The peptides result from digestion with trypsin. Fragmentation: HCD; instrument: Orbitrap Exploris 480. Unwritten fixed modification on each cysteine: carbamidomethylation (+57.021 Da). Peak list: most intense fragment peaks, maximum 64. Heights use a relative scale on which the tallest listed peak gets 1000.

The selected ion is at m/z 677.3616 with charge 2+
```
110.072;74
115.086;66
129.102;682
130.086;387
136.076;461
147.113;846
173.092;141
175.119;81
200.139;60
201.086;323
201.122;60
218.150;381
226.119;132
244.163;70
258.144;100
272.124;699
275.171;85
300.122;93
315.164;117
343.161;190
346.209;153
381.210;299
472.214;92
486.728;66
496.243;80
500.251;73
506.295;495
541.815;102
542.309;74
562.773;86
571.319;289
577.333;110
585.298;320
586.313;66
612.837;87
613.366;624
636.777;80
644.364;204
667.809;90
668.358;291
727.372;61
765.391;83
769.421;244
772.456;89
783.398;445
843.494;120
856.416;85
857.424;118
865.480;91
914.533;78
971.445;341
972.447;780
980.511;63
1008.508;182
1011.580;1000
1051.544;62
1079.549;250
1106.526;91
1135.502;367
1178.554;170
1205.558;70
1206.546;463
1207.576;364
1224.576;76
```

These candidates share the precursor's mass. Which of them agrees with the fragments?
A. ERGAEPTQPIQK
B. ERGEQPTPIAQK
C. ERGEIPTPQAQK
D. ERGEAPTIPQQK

ERGEIPTPQAQK, choice C. The b and y ion matches total 5 for A, 7 for B, 11 for C and 6 for D.

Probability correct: 99%
Assigned peaks: 129.102 [y1-H2O]; 130.086 [y1-NH3]; 147.113 [y1]; 258.144 [y2-NH3]; 275.171 [y2]; 346.209 [y3]; 472.214 [b4]; 496.243 [b9-NH3++]; 571.319 [y5]; 585.298 [b5]; 612.837 [y11++]; 668.358 [prec-H2O++]; 765.391 [b7-H2O]; 769.421 [y7]; 783.398 [b7]; 865.480 [y8-NH3]; 980.511 [a9]; 1008.508 [b9]; 1051.544 [y10-NH3]; 1079.549 [b10]
Probable co-eluting peptide: AEAAPAAKPALTDK/2 at m/z 677.37, with 201.086 [b2]; 272.124 [b3]; 343.161 [b4]; 644.364 [y6]; 772.456 [y7]; 843.494 [y8]; 914.533 [y9]; 1011.580 [y10]